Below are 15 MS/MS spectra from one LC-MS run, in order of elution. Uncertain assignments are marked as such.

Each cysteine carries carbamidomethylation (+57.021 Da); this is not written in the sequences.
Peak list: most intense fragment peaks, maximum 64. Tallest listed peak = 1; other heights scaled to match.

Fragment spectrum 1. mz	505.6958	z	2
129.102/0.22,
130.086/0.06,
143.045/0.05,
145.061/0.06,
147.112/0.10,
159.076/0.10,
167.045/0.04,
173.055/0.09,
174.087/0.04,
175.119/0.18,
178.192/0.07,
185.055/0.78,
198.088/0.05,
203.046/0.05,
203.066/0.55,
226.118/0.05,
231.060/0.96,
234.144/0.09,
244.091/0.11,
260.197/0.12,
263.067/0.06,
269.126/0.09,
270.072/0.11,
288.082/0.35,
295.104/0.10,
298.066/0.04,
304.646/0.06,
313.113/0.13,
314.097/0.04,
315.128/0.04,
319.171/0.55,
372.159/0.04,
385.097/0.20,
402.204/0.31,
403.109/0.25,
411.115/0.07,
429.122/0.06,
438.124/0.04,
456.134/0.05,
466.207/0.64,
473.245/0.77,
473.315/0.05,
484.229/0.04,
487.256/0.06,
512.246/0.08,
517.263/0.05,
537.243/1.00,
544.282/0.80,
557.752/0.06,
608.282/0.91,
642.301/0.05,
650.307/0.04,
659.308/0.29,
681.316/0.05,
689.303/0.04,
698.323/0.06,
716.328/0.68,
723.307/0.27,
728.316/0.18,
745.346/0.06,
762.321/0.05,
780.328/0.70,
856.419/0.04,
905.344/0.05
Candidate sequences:
#1 DDGDAAM[+15.9949]GSR - high
Identified fragments:
internal GS	145.06
internal DG	173.06
y1	175.12
a2	203.07
b2	231.06
internal GDA	244.09
y5^2	269.13
b3-H2O	270.07
b3	288.08
y6^2	304.65
internal GDAA	315.13
y3	319.17
b4-H2O	385.10
b4	403.11
b5-H2O	456.13
y4	466.21
y5-CH4SO	473.25
y5	537.24
y6-CH4SO	544.28
y6	608.28
y7-CH4SO	659.31
y8-CH4SO	716.33
y7	723.31
y8-H2O	762.32
y8	780.33

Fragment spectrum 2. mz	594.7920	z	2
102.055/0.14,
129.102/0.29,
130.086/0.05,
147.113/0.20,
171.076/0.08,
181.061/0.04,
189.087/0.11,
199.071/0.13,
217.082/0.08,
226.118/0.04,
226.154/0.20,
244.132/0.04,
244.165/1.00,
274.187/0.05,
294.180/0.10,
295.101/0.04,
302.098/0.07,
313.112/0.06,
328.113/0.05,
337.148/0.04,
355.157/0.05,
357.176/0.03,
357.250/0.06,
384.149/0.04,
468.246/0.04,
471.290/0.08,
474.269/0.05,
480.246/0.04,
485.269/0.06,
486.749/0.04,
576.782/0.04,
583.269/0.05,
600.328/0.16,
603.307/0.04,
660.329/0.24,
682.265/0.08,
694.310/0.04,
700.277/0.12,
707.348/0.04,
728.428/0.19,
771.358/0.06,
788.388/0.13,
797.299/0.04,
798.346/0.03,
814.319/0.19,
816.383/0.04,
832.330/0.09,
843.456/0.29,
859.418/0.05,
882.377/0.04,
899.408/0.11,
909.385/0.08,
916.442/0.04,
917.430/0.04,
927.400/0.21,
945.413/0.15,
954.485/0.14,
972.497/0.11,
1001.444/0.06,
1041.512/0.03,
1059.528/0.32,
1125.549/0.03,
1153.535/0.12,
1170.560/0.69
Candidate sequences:
#1 ESEDKENLPK - high
Identified fragments:
a1	102.06
y1-H2O	129.10
y1-NH3	130.09
y1	147.11
a2	189.09
b2-H2O	199.07
b2	217.08
y2-H2O	226.15
y2	244.17
b3-H2O	328.11
internal ENL	357.18
y3	357.25
y4	471.29
internal KENL	485.27
y8^2	486.75
y5	600.33
b6-H2O	700.28
y6	728.43
b7-H2O	814.32
b7	832.33
y7	843.46
b8-H2O	927.40
b8	945.41
y8-H2O	954.49
y8	972.50
y9-H2O	1041.51
y9	1059.53

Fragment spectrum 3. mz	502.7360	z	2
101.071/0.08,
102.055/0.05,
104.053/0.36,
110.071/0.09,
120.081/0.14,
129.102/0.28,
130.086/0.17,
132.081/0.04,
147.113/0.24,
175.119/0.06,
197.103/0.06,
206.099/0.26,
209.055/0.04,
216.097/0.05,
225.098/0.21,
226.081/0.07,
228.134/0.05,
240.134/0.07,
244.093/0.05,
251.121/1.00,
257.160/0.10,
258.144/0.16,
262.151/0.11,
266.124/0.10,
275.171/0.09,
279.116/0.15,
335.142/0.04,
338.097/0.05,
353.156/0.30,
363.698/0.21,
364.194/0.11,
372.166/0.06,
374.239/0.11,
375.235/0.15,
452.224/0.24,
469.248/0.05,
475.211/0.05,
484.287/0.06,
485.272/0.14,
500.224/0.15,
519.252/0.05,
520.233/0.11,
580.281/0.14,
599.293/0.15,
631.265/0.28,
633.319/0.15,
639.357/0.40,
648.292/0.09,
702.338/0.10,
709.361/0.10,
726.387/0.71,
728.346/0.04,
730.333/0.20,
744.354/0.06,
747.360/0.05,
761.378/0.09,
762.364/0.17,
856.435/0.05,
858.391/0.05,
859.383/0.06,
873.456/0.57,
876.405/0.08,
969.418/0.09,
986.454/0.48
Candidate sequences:
#1 QNEEELSR - fairly high
Identified fragments:
a1	101.07
immonium E	102.06
y1	175.12
b2-H2O	225.10
b2-NH3	226.08
y2	262.15
y3	375.24
y5	633.32
y6-H2O	744.35
y6	762.36
y7-H2O	858.39
y7-NH3	859.38
y7	876.41

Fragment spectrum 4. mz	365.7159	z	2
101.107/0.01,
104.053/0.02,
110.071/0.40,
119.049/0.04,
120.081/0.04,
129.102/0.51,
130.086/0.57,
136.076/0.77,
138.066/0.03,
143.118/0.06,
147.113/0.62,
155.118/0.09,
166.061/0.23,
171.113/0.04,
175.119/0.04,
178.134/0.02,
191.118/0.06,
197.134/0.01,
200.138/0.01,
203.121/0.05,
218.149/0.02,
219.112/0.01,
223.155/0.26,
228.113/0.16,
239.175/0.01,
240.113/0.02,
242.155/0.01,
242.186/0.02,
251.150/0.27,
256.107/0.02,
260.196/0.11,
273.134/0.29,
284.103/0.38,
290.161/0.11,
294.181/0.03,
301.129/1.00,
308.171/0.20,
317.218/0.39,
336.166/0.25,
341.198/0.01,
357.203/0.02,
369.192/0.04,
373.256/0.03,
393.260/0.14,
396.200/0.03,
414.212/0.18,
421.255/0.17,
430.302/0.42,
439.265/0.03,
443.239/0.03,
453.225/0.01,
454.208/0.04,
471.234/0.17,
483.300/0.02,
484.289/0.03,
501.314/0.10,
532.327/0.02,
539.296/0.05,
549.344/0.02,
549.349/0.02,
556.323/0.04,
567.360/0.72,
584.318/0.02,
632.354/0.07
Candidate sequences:
#1 GWGLVAK - medium
Identified fragments:
immonium K	101.11
y1-H2O	129.10
y1-NH3	130.09
y1	147.11
y2-H2O	200.14
y2	218.15
a3	273.13
b3	301.13
y3	317.22
precursor-NH3^2	357.20
b4-H2O	396.20
b4	414.21
y4	430.30
a6	556.32
b6	584.32

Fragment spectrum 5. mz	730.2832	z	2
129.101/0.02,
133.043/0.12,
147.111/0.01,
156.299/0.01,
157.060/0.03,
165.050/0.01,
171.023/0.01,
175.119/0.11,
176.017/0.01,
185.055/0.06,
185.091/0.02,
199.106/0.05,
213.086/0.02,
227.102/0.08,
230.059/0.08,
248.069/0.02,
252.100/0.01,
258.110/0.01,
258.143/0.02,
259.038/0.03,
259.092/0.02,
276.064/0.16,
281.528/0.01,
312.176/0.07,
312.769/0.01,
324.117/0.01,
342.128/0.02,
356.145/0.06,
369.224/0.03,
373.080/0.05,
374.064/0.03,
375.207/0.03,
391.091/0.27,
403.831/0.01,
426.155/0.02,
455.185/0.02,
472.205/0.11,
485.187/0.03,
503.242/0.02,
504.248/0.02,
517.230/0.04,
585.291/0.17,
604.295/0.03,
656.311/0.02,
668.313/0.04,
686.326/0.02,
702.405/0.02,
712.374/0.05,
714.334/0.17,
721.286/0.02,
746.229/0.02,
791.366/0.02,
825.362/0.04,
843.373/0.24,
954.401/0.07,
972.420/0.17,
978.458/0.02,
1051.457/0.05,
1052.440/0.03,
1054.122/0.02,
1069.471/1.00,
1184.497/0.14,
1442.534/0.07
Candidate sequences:
#1 CDDPEEELCHR - high
Identified fragments:
a1	133.04
y1	175.12
internal DP-CO	185.09
internal PE-CO	199.11
internal DP	213.09
internal PE	227.10
a2	248.07
internal EE	259.09
b2	276.06
y2	312.18
internal DPE-H2O	324.12
internal DPE	342.13
internal PEE	356.15
b3-H2O	373.08
b3	391.09
y3-NH3	455.19
y3	472.21
internal PEEE	485.19
y4	585.29
y5	714.33
b6	746.23
y6-H2O	825.36
y6	843.37
y7-H2O	954.40
y7	972.42
y8-H2O	1051.46
y8-NH3	1052.44
y8	1069.47
y9	1184.50

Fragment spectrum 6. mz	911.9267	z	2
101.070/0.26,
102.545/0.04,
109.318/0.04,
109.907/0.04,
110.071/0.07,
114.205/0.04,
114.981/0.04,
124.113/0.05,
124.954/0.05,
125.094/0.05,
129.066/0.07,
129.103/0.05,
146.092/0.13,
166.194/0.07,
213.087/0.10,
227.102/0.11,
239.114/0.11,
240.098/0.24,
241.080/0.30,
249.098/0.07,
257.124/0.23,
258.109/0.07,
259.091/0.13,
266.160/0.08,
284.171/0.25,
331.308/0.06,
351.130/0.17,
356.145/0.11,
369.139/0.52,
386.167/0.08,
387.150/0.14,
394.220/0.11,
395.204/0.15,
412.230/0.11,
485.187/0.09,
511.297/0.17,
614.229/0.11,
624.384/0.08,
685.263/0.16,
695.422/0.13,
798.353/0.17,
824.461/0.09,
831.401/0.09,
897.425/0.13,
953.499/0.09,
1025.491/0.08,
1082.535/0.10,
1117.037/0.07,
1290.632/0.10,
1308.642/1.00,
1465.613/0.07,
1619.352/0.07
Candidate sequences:
#1 EEQQPEEEEALVQHK - high
Identified fragments:
immonium Q	101.07
immonium H	110.07
y1-H2O	129.10
internal PE	227.10
internal EQ-H2O	240.10
b2-H2O	241.08
internal QQ	257.12
internal EQ	258.11
b2	259.09
y2-H2O	266.16
y2	284.17
internal PEE	356.15
b3-H2O	369.14
internal EQQ	386.17
b3	387.15
y3-H2O	394.22
y3-NH3	395.20
y3	412.23
internal PEEE	485.19
y4	511.30
internal PEEEE	614.23
y5	624.38
internal PEEEEA	685.26
y6	695.42
y7	824.46
y8	953.50
y9	1082.54
y11-H2O	1290.63
y11	1308.64

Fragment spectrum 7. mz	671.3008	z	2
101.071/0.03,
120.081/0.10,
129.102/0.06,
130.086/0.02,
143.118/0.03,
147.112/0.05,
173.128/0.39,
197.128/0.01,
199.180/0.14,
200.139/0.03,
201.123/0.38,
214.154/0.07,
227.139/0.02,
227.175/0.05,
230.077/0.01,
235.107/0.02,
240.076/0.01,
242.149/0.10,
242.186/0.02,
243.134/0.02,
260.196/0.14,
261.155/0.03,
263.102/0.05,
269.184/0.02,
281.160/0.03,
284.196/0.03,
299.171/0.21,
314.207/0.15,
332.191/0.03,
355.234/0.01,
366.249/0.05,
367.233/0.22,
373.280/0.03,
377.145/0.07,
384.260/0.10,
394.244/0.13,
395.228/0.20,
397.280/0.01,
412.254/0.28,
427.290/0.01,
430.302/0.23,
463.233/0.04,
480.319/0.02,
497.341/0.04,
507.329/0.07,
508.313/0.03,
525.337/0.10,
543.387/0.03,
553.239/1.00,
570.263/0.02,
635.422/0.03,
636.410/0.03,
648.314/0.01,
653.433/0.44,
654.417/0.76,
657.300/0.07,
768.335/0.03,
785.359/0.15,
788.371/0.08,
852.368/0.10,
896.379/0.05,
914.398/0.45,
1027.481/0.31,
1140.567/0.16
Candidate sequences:
#1 FDNIGM[+15.9949]NAMANK - fairly high
Identified fragments:
immonium F	120.08
y1-H2O	129.10
y1-NH3	130.09
y1	147.11
a2	235.11
y2	261.16
b2	263.10
y3	332.19
b3	377.15
y4	463.23
y6	648.31
y8-CH4SO	788.37
y8	852.37

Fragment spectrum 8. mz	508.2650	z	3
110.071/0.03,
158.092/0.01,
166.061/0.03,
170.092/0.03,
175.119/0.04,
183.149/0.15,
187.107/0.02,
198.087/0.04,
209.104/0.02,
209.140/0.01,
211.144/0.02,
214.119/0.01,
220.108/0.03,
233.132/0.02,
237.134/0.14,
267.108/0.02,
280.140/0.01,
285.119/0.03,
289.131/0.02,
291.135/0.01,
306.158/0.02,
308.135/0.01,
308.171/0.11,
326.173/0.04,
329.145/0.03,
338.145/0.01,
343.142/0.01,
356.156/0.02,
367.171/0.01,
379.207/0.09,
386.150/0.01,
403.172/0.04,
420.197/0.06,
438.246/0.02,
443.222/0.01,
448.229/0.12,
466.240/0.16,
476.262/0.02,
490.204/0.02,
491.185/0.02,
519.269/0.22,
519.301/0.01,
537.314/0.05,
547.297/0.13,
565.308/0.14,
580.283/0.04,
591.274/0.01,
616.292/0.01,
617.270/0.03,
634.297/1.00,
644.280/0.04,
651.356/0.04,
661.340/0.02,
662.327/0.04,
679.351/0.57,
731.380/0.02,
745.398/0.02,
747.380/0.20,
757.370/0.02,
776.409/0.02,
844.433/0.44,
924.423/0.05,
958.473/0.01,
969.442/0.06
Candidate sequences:
#1 VHAASVNPIDVNMR - high
Identified fragments:
immonium H	110.07
y1-NH3	158.09
y1	175.12
internal PI-CO	183.15
internal SV	187.11
internal HA	209.10
a2	209.14
internal PI	211.14
internal VN	214.12
b2	237.13
internal HAA	280.14
y2-NH3	289.13
y2	306.16
b3	308.17
internal DVN	329.15
internal HAAS	367.17
b4	379.21
y3-NH3	403.17
y3	420.20
a5	438.25
b5-H2O	448.23
b5	466.24
y4	519.27
a6	537.31
b6-H2O	547.30
b6	565.31
y5-H2O	616.29
y5-NH3	617.27
y5	634.30
a7	651.36
b7-H2O	661.34
b7-NH3	662.33
b7	679.35
y6	747.38
b8	776.41
y7	844.43
y8	958.47

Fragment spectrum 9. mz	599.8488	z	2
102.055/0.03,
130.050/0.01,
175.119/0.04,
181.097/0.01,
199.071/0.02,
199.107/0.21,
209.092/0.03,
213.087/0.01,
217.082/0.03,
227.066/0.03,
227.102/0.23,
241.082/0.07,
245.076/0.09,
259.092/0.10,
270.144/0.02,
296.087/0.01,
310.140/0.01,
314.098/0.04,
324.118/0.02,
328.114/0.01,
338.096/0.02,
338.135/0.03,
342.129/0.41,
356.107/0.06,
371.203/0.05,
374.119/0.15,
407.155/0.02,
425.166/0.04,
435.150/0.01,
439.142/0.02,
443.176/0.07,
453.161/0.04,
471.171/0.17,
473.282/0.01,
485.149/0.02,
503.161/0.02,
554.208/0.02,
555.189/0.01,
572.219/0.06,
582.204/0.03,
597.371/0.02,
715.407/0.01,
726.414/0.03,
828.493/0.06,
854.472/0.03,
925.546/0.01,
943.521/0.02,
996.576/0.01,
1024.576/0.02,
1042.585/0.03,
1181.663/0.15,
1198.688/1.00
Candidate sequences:
#1 RVDLLEQVAR - fairly high
Identified fragments:
immonium E	102.06
y1	175.12
b3	371.20
y4	473.28
b5	597.37
y6	715.41
b6	726.41
y7	828.49
b7	854.47
y8	943.52
a9	996.58
b9	1024.58
y9	1042.59
precursor	1198.69

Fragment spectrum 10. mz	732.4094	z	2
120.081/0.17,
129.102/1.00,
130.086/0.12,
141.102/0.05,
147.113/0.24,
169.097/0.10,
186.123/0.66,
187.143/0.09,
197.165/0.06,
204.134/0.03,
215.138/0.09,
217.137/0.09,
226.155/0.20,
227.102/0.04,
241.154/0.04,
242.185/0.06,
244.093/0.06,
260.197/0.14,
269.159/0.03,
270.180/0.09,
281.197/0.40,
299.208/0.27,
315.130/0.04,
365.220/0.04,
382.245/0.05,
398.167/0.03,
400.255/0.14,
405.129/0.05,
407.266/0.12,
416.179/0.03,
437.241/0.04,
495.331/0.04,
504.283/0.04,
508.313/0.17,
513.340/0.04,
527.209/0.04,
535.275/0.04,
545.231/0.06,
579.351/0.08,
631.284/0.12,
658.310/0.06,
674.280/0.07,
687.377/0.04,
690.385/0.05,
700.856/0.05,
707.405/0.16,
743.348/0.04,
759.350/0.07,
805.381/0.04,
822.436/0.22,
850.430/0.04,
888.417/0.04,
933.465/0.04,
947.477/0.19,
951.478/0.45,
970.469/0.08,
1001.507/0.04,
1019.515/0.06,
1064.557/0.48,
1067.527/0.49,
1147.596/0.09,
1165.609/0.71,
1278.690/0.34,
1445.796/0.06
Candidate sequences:
#1 GKLTLEDQATFIK - high
Identified fragments:
immonium F	120.08
y1-H2O	129.10
y1-NH3	130.09
y1	147.11
b2-NH3	169.10
b2	186.12
internal LT-CO	187.14
internal LT	215.14
y2-H2O	242.19
internal DQ	244.09
y2	260.20
b3-H2O	281.20
b3	299.21
internal DQA	315.13
b4-H2O	382.25
b4	400.26
y3	407.27
internal DQAT	416.18
b5-H2O	495.33
y4	508.31
b5	513.34
y5	579.35
y6-NH3	690.39
y6	707.41
y7	822.44
y8-H2O	933.47
y8	951.48
y9	1064.56
y10-H2O	1147.60
y10	1165.61
y11	1278.69

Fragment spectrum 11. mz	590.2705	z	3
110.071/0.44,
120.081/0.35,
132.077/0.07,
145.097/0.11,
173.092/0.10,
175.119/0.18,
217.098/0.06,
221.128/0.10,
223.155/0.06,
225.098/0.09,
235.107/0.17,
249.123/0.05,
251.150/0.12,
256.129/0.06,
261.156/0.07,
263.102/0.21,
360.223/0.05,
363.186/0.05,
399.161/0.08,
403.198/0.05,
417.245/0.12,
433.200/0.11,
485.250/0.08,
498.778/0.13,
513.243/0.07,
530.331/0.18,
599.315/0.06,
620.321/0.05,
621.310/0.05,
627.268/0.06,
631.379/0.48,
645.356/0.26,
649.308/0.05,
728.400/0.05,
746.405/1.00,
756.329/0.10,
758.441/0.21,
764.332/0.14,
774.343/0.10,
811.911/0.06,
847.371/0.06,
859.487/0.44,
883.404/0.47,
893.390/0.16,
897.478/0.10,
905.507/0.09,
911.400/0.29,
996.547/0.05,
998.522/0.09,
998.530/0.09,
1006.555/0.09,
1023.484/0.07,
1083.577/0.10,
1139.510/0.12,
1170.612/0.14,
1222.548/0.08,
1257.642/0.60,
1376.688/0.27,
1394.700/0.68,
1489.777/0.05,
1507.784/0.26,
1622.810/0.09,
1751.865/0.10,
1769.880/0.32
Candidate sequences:
#1 NCDFSFTGLQHVTDK - fairly high
Identified fragments:
immonium H	110.07
immonium F	120.08
y3-H2O^2	173.09
y3	363.19
y5	599.32
y8	897.48
y9	998.53

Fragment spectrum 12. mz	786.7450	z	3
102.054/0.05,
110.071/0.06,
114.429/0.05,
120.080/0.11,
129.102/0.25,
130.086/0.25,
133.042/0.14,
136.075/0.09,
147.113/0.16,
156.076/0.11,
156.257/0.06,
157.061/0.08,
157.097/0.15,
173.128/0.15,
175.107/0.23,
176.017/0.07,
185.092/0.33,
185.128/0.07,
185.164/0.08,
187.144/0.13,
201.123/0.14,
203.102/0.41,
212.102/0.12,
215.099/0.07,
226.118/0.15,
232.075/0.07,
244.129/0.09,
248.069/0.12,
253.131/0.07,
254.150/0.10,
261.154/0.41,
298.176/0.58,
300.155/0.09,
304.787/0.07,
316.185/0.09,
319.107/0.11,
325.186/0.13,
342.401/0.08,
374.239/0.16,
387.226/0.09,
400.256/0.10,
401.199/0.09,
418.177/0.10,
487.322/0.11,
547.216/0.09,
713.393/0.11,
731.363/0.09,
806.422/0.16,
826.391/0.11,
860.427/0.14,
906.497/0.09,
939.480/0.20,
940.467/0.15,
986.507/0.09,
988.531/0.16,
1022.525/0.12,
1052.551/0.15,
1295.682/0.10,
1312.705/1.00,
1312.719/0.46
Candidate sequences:
#1 TTIACSLGELPNLKEEDILNK - high
Identified fragments:
immonium E	102.05
y1-H2O	129.10
y1-NH3	130.09
immonium C(cam)	133.04
y1	147.11
internal SL-CO	173.13
a2	175.11
b2-H2O	185.09
internal IA	185.13
internal SL	201.12
b2	203.10
internal PN	212.10
internal AC	232.08
y2-NH3	244.13
internal CS	248.07
y2	261.15
b3-H2O	298.18
internal LGE	300.16
b3	316.19
internal ACS	319.11
internal LPN	325.19
y3	374.24
b4	387.23
internal CSLG	418.18
y4	487.32
y12^2	713.39
y14^2	806.42
y7	860.43
y16^2	906.50
y17^2	986.51
y8	988.53
y11-NH3	1295.68
y11	1312.71

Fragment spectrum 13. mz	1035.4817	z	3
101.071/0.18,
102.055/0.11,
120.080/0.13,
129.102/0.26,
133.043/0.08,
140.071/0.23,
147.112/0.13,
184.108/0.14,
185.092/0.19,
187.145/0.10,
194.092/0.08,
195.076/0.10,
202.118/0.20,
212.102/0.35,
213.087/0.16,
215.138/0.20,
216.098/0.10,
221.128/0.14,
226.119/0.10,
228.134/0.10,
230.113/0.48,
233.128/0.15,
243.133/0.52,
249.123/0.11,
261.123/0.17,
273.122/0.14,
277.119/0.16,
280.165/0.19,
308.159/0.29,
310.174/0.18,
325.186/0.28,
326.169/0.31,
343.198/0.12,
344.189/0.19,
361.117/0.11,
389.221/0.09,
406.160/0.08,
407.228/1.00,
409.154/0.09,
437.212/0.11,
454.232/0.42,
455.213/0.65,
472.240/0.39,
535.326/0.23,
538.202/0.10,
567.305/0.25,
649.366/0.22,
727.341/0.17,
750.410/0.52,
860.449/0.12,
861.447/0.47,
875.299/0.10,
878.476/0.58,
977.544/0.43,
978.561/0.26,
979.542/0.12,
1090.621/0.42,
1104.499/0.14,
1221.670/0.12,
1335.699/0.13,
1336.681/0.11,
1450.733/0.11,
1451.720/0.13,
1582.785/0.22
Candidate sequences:
#1 QTLELCTFEEGSQMDNMLVQTNKPYK - high
Identified fragments:
a1	101.07
immonium E	102.06
immonium F	120.08
y1-H2O	129.10
immonium C(cam)	133.04
y1	147.11
internal TL-CO	187.15
a2	202.12
b2-H2O	212.10
b2-NH3	213.09
internal TL	215.14
internal SQ	216.10
internal TF-CO	221.13
internal VQ	228.13
b2	230.11
internal PY-CO	233.13
internal LE	243.13
internal TF	249.12
internal PY	261.12
internal FE	277.12
y2	310.17
y5^2	325.19
b3-NH3	326.17
b3	343.20
internal MDN	361.12
y3-H2O	389.22
internal FEE	406.16
y3	407.23
internal CTF	409.15
b4-H2O	454.23
b4-NH3	455.21
b4	472.24
y4	535.33
b5-H2O	567.31
y5	649.37
b6-H2O	727.34
y6	750.41
y7-H2O	860.45
y7-NH3	861.45
y7	878.48
y8	977.54
y9	1090.62
b9-H2O	1104.50
y10	1221.67
y11	1335.70
y12	1450.73

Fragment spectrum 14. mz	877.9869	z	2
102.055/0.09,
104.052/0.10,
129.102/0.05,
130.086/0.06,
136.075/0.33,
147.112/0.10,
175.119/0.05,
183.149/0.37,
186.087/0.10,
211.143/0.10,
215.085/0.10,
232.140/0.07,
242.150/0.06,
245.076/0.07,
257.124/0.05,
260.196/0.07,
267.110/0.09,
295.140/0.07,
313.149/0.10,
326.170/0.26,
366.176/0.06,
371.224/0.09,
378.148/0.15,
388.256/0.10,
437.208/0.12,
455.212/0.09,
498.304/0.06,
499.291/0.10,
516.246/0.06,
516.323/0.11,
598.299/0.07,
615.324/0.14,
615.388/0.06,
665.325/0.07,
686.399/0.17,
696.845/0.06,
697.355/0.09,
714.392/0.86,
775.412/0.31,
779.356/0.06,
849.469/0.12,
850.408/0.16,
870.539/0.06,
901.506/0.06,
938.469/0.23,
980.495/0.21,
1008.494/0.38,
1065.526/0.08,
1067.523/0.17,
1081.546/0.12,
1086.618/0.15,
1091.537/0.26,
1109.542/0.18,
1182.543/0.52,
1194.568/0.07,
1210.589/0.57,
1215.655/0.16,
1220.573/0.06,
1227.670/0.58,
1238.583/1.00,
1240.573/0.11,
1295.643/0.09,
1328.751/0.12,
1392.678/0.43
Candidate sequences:
#1 ANLQLESEELNILIR - fairly high
Identified fragments:
immonium E	102.06
y1	175.12
b2	186.09
y7	870.54
y9	1086.62
b10-H2O	1109.54
y10	1215.66
y11	1328.75

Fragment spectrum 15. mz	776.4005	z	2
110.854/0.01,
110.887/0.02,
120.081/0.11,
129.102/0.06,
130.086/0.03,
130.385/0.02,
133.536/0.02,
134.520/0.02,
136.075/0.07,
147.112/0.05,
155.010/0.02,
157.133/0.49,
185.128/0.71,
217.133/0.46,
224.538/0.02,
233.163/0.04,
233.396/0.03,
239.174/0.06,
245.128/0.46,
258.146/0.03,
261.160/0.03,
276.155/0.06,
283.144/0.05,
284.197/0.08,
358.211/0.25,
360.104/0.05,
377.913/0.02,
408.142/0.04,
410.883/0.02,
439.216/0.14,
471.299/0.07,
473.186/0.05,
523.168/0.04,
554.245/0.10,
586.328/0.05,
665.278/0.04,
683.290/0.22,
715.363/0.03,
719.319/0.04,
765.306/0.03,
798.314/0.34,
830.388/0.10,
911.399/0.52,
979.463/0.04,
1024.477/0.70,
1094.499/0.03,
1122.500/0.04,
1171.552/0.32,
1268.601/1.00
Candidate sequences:
#1 ALVPFLLDEDYEK - high
Identified fragments:
immonium F	120.08
y1-H2O	129.10
y1-NH3	130.09
immonium Y	136.08
y1	147.11
a2	157.13
b2	185.13
internal PF-CO	217.13
internal FL-CO	233.16
internal PF	245.13
y2-H2O	258.15
internal FL	261.16
y2	276.16
b3	284.20
internal PFL	358.21
internal DED	360.10
internal EDY	408.14
y3	439.22
internal PFLL	471.30
internal LDED	473.19
internal DEDY	523.17
y4	554.25
y5-H2O	665.28
y5	683.29
internal PFLLDE	715.36
y6	798.31
y7	911.40
y8	1024.48
y9	1171.55
y10	1268.60

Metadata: The study provides deep-scale proteomes of cell lines used in SARS-CoV-2 research (Calu-3, Caco-2, ACE2-transfected A549 and Vero E6) and follows proteome changes in Vero E6 cells on viral infection. It also builds spectral libraries for DIA and PRM assays of SARS-CoV-2 proteins. Digestion protease: trypsin. Acquisition was done on Orbitrap Fusion Lumos.